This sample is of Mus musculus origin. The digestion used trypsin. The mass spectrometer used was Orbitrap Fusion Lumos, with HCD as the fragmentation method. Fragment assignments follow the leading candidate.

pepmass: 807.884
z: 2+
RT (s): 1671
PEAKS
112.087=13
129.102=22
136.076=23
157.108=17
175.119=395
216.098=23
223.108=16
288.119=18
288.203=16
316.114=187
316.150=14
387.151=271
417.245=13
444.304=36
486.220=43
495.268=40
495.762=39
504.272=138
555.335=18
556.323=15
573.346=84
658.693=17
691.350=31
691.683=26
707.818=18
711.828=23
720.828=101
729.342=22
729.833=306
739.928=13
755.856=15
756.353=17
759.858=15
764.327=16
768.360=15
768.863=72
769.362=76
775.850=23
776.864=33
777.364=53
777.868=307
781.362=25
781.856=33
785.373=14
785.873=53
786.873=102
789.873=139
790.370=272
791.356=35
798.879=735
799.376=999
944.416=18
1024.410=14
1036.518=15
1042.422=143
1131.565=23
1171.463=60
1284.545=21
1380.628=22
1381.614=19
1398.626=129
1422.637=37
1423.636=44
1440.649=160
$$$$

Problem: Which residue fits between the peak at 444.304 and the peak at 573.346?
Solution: The peaks are 129.042 apart, matching glutamate (E) with residue mass 129.043.

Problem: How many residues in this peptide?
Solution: A total of 12 residues.

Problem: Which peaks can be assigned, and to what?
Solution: 112.09 immonium R-17, 136.08 immonium Y, 157.11 y1-18, 175.12 y1, 216.10 b2, 444.30 y3, 495.27 y7-18^2, 495.76 y7-17^2, 504.27 y7^2, 555.34 y4-18, 556.32 y4-17, 573.35 y4, 711.83 b11-18^2, 720.83 b11^2, 764.33 b6, 798.88 parent-18^2, 799.38 parent-17^2, 1024.41 b8-18, 1042.42 b8, 1171.46 b9, 1284.55 b10, 1422.64 b11-18, 1423.64 b11-18+i, 1440.65 b11

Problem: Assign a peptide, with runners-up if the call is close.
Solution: TNYNDRYDEIRR [99%]

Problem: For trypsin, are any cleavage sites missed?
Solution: The peptide has 2, after R6 and R11.

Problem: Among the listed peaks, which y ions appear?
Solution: y1, y3, y4 and y7.

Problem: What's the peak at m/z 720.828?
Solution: You are looking at b11^2 at m/z 720.828, which corresponds to the first 11 residues (TNYNDRYDEIR), charge 2+.

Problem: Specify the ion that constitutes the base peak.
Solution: m/z: 799.376 | Ion: parent-17^2 | Description: the whole peptide after loss of ammonia